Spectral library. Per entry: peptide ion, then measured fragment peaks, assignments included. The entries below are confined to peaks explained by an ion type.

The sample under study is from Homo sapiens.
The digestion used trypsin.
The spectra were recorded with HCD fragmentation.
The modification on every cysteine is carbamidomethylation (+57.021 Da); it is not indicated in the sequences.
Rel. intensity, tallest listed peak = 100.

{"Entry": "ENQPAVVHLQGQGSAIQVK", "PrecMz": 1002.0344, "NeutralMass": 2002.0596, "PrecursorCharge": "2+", "x": [129.102, 147.112, 169.097, 226.081, 243.108, 246.180, 268.165, 354.139, 356.228, 357.211, 367.233, 372.150, 374.238, 451.192, 487.323, 504.290, 522.229, 617.374, 621.297, 622.285, 639.307, 702.413, 738.376, 816.463, 857.425, 871.982, 875.435, 887.492, 988.519, 993.029, 998.526, 1015.550, 1116.577, 1128.631, 1265.693, 1364.761, 1631.912], "rel": [16, 18, 29, 62, 20, 26, 36, 57, 40, 41, 19, 26, 31, 28, 25, 16, 41, 17, 26, 26, 20, 29, 19, 51, 17, 18, 25, 59, 22, 43, 42, 29, 18, 54, 100, 62, 25], "assignment": ["y1-H2O", "y1", "int(PA)", "b2-H2O", "int(NQ)", "y2", "int(PAV)", "b3-H2O", "y3-H2O", "y3-NH3", "int(PAVV)", "b3", "y3", "b4-H2O", "y4", "int(PAVVH)", "b5-H2O", "int(PAVVHL)", "b6-H2O", "b6-NH3", "b6", "y7", "b7", "y16++", "b8-H2O", "y17-NH3++", "b8", "y9", "b9", "prec-H2O++", "y10-NH3", "y10", "b10", "y11", "y12", "y13", "y16"]}
Estimated confidence: 99%

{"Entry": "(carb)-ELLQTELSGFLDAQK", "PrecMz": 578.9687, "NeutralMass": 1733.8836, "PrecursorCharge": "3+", "x": [120.081, 129.102, 130.086, 145.061, 147.113, 173.056, 212.102, 213.087, 215.139, 225.123, 230.114, 231.097, 242.150, 243.135, 257.161, 258.144, 275.170, 286.140, 292.131, 346.209, 355.234, 399.223, 461.235, 574.321, 610.322, 721.393, 778.408, 865.439, 978.521, 1107.572, 1208.614], "rel": [59, 17, 6, 53, 15, 100, 13, 9, 7, 7, 6, 8, 12, 6, 7, 17, 11, 50, 5, 21, 8, 17, 25, 28, 10, 12, 30, 39, 15, 7, 7], "assignment": ["F immonium", "y1-H2O", "y1-NH3", "a1", "y1", "b1", "int(QT-H2O)", "int(TE-H2O)", "int(EL-CO)", "int(EL-H2O)", "int(QT)", "int(TE)", "int(LQ)", "int(EL)", "y2-H2O", "a2", "y2", "b2", "int(SGF)", "y3", "int(LLQ)", "b3", "y4", "y5", "b5-H2O", "y6", "y7", "y8", "y9", "y10", "y11"]}
Estimated confidence: 99%